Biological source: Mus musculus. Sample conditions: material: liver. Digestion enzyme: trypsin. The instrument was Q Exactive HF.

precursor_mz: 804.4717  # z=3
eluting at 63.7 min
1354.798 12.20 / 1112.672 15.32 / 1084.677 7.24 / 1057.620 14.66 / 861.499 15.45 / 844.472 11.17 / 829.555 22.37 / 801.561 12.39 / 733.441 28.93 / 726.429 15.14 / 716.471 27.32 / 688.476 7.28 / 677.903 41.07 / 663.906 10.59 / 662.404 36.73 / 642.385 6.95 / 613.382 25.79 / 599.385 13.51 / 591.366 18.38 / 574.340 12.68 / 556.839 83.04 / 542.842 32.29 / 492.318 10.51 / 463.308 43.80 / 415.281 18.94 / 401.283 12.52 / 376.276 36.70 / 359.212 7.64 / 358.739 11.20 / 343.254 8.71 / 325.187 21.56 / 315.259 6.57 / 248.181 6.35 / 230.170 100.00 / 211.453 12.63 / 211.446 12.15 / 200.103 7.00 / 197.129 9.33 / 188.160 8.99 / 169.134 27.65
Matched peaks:
376.28  y1 +K[TMT6plex]
463.31  y2 +S
591.37  y3 +Q
662.40  y4 +A
733.44  y5 +A
861.50  y6 +Q
1057.62  y8 +PV
359.21  b1 +[TMT6plex]-E
716.47  b2 +K[TMT6plex]
358.74  b2^2
829.56  b3 +L
415.28  b3^2
492.32  b5^2 +PG
1112.67  b6 +E
556.84  b6^2
613.38  b7^2 +L
1354.80  b8 +E
677.90  b8^2
726.43  b9^2 +P
574.34  y3-NH3
844.47  y6-NH3
688.48  a2
801.56  a3
1084.68  a6
169.13  int. PV-CO
197.13  int. PV
200.10  int. QA
325.19  int. PVQ
230.17  intact tag
Potential peptides:
1. [TMT6plex]-EK[TMT6plex]LPGELEPVQAAQSK[TMT6plex] (0.99)
Modifications: a TMT 6/10/11-plex tag on the N-terminus, a TMT 6/10/11-plex tag on K2 and a TMT 6/10/11-plex tag on K16
Elemental formula: C99[13C]12H186N23[15N]3O32
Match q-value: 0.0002
From protein: Eukaryotic translation initiation factor 3 subunit G (Eif3g, Q9Z1D1)
Protein positions: 194-209
Species: Mus musculus
Observed mass: 2410.393 Da
Residues whose order the peaks leave open: P4-G5